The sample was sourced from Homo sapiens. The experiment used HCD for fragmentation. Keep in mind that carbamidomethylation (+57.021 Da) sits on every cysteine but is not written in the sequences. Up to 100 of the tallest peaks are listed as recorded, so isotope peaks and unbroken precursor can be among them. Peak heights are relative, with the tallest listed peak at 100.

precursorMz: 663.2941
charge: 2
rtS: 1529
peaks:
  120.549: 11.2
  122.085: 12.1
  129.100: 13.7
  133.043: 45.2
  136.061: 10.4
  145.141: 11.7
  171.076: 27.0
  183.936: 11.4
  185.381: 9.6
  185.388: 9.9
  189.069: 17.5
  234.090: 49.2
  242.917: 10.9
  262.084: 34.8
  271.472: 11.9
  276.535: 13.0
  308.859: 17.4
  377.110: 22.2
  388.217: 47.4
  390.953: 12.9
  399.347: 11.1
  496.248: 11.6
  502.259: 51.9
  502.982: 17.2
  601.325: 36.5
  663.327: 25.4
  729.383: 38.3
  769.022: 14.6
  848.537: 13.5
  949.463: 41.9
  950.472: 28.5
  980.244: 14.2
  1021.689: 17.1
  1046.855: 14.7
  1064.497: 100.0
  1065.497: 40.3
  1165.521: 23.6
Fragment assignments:
388.217: y4+
502.259: y5+ +N
601.325: y6+ +V
729.383: y7+ +Q
949.463: y9+ +GY
1064.497: y10+ +D
262.084: b2+ +CT
377.110: b3+ +D
129.100: y1-H2O+
133.043: a1+
234.090: a2+
950.472: y9+ isotope
1065.497: y10+ isotope
Peptide: CTDGYQVNGPSK [0.99]
Chemical formula: C54H84N16O21S
Calculated monoisotopic mass: 1324.5718 Da
Explained intensity: 61%
Bond coverage: 6 of 11
Source protein: P-selectin (SELP, P16109)
Measured neutral mass: 1324.574 Da